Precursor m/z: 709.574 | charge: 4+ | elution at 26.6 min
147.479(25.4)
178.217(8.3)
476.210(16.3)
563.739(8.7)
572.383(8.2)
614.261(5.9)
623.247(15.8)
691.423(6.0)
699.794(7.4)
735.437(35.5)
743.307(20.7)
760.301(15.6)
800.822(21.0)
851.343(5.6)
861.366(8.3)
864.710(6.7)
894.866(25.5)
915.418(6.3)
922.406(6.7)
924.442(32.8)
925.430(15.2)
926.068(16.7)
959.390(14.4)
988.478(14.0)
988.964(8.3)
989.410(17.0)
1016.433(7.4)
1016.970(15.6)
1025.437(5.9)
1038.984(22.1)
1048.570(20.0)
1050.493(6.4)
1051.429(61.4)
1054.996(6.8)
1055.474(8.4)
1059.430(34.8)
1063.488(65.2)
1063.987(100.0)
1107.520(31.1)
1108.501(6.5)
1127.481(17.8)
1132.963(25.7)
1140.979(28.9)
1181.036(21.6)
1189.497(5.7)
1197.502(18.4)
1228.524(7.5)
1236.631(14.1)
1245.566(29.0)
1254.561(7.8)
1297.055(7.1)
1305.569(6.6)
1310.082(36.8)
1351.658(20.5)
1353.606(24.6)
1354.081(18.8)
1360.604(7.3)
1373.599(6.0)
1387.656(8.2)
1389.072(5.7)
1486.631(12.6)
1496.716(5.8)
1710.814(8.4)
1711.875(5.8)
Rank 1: LNTIIYSPESTDSGNTHQTHM[+15.9949]EESK [confident, 99%]
Modifications: oxidation on M21
Molecular formula: C117H183N33O47S
Share of listed intensity explained: 56%
Measured neutral mass: 2834.267 Da
Residues the ladder does not order: L1-N2, T3-I4, S7-P8, G14-N15
Labelled peaks:
- 476.210: z4
- 623.247: z5
- 760.301: z6
- 861.366: z7
- 989.410: z8
- 563.739: z9++
- 614.261: z10++
- 699.794: z12++
- 743.307: z13++
- 800.822: z14++
- 851.343: z15++
- 894.866: z16++
- 959.390: z17++
- 1051.429: z19++
- 1132.963: z20++
- 1189.497: z21++
- 864.710: z23+++
- 572.383: c5
- 735.437: c6
- 1048.570: c9
- 1236.631: c11
- 1351.658: c12
- 1710.814: c16
- 924.442: c17++
- 988.478: c18++
- 1038.984: c19++
- 1107.520: c20++
- 1181.036: c21++
- 1245.566: c22++
- 1310.082: c23++
- 1353.606: c24++
- 1127.481: z9+H
- 1228.524: z10+H

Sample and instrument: Experimental condition: run type: standard; material: synthetic tryptic peptide pool. Data were collected with ETD fragmentation on Orbitrap Fusion ETD. Origin: chemical peptide synthesis.